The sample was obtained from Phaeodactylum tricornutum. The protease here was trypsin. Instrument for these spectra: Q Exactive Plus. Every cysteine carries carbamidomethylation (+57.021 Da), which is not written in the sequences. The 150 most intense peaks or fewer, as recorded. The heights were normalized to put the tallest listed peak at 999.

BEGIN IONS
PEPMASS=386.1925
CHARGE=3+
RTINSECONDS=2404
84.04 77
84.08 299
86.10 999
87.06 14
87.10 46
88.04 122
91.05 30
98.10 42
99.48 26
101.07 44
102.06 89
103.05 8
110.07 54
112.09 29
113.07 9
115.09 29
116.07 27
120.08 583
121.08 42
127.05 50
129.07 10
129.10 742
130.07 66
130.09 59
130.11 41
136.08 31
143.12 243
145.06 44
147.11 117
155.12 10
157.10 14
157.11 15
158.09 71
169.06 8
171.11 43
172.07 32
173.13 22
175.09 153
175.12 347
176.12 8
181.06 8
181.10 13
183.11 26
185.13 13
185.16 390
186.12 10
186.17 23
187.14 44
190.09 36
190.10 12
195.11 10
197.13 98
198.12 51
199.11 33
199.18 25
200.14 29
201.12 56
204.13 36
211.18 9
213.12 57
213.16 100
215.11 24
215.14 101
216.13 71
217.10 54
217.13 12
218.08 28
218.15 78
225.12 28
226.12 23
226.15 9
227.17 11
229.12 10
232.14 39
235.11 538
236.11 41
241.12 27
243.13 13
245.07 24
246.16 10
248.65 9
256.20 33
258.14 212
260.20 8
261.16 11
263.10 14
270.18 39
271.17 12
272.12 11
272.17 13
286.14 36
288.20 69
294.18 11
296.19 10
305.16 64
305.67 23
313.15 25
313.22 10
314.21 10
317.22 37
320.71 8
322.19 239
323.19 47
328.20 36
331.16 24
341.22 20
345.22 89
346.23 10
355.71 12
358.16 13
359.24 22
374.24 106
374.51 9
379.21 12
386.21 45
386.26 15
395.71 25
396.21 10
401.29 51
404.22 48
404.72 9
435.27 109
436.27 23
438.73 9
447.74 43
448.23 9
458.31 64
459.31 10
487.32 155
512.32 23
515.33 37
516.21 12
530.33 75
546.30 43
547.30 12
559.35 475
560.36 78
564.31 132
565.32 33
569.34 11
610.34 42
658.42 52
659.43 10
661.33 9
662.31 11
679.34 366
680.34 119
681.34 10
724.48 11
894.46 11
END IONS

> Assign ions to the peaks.
- y1, 175.12
- y2, 322.19
- y3, 435.27
- y4, 564.31
- y5, 679.34
- y6++, 404.22
- y7, 894.46
- y7++, 447.74
- b2, 263.10
- y1-H2O, 157.11
- y1-NH3, 158.09
- y2-NH3, 305.16
- y4-H2O, 546.30
- y5-H2O, 661.33
- y5-NH3, 662.31
- y6-NH3++, 395.71
- y7-H2O++, 438.73
- a1, 88.04
- a2, 235.11
- int. SKD-H2O, 313.15
- int. SKD, 331.16
- int. DEL, 358.16
- Imm-E-H2O, 84.04
- Imm-K-NH3, 84.08
- Imm-L/I, 86.10
- Imm-E, 102.06
- Imm-R-NH3, 112.09
- Imm-F, 120.08
- Imm-L/I 13C, 87.10
- Imm-F 13C, 121.08
- y1 13C, 176.12
- a2 13C, 236.11
- y2 13C, 323.19
- y6-NH3++ 13C, 396.21
- y6++ 13C, 404.72
- y3 13C, 436.27
- y7++ 13C, 448.23
- y4-H2O 13C, 547.30
- y4 13C, 565.32
- y5 13C, 680.34

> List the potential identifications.
1. DFSKDELFR 0.99

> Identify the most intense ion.
m/z 86.10 is labelled Imm-L/I, which refers to the immonium ion of leucine or isoleucine.

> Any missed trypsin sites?
1, on the C-terminal side of K4.

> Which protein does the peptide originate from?
1-deoxy-D-xylulose 5-phosphate reductoisomerase, apicoplastic (DXR, B2KJ91), residues 260 to 268; it is shared, with other genes numbering 1.